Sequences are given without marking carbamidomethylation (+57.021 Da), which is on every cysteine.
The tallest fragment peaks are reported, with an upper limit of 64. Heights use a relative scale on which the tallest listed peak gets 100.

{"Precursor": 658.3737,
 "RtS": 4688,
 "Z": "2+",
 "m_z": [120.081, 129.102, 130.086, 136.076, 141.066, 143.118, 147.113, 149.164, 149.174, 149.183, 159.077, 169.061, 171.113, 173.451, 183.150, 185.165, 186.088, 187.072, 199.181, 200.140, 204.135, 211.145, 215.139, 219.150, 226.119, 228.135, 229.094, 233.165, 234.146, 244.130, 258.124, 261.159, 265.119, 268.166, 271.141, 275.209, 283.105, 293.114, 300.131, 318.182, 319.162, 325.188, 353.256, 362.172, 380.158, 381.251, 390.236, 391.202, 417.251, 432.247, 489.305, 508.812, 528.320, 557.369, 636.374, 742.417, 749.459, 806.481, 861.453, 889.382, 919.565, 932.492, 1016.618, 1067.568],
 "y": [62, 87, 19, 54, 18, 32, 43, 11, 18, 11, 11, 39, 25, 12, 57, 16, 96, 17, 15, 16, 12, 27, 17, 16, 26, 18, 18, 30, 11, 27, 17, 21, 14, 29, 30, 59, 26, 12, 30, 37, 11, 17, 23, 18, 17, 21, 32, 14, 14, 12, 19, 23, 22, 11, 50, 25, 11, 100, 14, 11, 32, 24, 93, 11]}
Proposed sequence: ANNPIGIFVDKK, probability 99%
PTMs: none
Theoretical neutral mass: 1314.7296 Da
Error: +2.5 ppm
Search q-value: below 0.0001
Peak labels: 806.481 is y7; 186.088 is b2; 1016.618 is y9; 129.102 is y1-18; 120.081 is immonium F; 275.209 is y2; 183.150 is internal-PI-28; 636.374 is y5; 147.113 is y1; 169.061 is b2-17; 318.182 is internal-GIF; 390.236 is y3; 143.118 is internal-IG-28; 919.565 is y8; 300.131 is b3; 233.165 is internal-IF-28; 268.166 is internal-PIG; 244.130 is internal-DK; 211.145 is internal-PI; 283.105 is b3-17; 171.113 is internal-IG; 508.812 is y9^2; 528.320 is internal-PIGIF; 381.251 is internal-PIGI; 261.159 is internal-IF; 489.305 is y4; 130.086 is y1-17; 229.094 is internal-NN; 362.172 is internal-FVD; 325.188 is internal-NPI; 380.158 is b4-17; 417.251 is internal-GIFV; 749.459 is y6

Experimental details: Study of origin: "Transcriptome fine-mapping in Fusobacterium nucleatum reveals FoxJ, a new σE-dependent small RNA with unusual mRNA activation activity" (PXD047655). The sample originates from Fusobacterium nucleatum subsp. nucleatum ATCC 23726. The sample: strain: ATCC 23726; material: cells; genome: NZ_CP028109.1. Cleaved with trypsin. The peptide ions were fragmented by HCD; the mass spectrometer was Orbitrap Fusion.